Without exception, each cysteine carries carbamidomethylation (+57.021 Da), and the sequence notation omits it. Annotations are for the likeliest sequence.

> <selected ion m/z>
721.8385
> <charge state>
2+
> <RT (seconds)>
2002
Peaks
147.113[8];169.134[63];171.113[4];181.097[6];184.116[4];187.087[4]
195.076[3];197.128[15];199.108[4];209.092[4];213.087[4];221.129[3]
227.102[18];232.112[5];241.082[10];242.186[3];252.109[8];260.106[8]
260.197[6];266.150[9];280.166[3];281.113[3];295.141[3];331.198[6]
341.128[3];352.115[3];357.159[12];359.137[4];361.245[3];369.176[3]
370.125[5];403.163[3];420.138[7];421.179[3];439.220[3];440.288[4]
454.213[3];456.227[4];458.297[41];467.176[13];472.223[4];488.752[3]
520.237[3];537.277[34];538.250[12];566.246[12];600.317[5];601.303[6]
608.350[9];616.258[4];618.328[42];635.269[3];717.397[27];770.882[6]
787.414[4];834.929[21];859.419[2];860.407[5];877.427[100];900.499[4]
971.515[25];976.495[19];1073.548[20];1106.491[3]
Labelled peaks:
mz,ion
147.11,y(1)+
169.13,PV-CO internal
171.11,PT-CO internal
181.10,PT-H2O internal
197.13,PV internal
199.11,PT internal
209.09,EP-H2O internal
213.09,a(2)+
227.10,EP internal
232.11,VC-CO internal
241.08,b(2)+
242.19,y(2)-H2O+
260.11,VC internal
260.20,y(2)+
341.13,CPT-H2O internal
352.12,b(3)-H2O+
357.16,PVC internal
359.14,CPT internal
361.25,y(3)+
370.13,b(3)+
420.14,CVC internal
439.22,y(7)++
440.29,y(4)-H2O+
456.23,PVCV internal
458.30,y(4)+
467.18,b(4)+
472.22,CPTL internal
488.75,y(8)++
537.28,y(9)++
538.25,a(5)+
566.25,b(5)+
600.32,y(5)-H2O+
601.30,y(5)-NH3+
616.26,PVCVC internal
618.33,y(5)+
717.40,y(6)+
859.42,y(7)-H2O+
860.41,y(7)-NH3+
877.43,y(7)+
976.50,y(8)+
1073.55,y(9)+
Best match: [Gln->pyro-Glu]-QEEPVCVCPTLK
Estimated confidence: 0.99
Mods: cyclisation to pyroglutamate on the N-terminus; Molecular formula: C61H99N15O21S2; Protein: 2S seed storage protein 3 (AT2S3, P15459); Location: 101-112; Protein's organism: Arabidopsis thaliana; Residues the ladder does not order: Q1-E2

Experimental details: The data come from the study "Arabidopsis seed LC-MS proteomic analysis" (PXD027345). Organism(s): Arabidopsis thaliana. Experimental condition: strain: Columbia-0; material: germinating seeds; genotype: wild type; extract: total protein, chloroform/methanol precipitation, tryptic digest. The peptides come from proteins digested with trypsin. For these measurements the instrument was Q Exactive HF and fragmentation was done by HCD.